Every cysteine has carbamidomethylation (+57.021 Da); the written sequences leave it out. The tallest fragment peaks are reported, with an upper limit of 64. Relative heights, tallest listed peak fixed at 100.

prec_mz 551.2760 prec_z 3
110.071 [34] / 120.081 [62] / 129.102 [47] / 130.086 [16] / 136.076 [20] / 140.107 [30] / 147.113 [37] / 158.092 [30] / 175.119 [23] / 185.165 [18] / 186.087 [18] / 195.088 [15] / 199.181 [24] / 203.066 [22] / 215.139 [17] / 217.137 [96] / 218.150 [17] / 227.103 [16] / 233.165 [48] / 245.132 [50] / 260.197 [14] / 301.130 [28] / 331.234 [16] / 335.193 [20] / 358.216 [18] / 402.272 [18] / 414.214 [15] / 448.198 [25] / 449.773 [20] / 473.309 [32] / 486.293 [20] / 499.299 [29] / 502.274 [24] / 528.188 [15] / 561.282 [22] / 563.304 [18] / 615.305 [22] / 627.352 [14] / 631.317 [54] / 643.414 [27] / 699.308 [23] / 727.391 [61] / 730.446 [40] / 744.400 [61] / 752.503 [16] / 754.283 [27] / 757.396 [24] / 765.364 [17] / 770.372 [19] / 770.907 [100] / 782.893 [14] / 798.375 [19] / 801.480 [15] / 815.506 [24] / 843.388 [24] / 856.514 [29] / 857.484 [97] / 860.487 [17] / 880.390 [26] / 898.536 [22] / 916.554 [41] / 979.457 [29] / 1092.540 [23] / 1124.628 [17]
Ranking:
* SN[+0.9840]MGHPEPASGLAALAK [0.99]
PTMs: deamidation on N2; Theoretical neutral mass: 1650.8036 Da; Precursor mass error: +1.6 ppm; Intensity explained: 23%; Protein: Fatty acid synthase (FASN, P49327); Location: 327-343; Organism: Homo sapiens
Assignments:
ion	m/z
y1	147.113
y2	218.150
y3	331.234
y4	402.272
y5	473.309
y7	643.414
y8	730.446
y9	801.480
y10	898.536
y10 2+	449.773
y12	1124.628
y16 2+	782.893
b2	203.066
b5	528.188
b7	754.283
y1-H2O	129.102
y1-NH3	130.086
imm. H	110.071

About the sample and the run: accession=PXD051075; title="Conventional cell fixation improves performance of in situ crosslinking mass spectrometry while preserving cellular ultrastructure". The study covers Escherichia coli and Homo sapiens. The sample: strain: A549; material: cells; treatment: 4% formaldehyde fixation; dose: 1 mM labeling reagent; time: 30 min labeling; medium: Ham's F-12K with 10% FBS. Proteolysis was carried out with trypsin. Setup: Orbitrap Eclipse, HCD.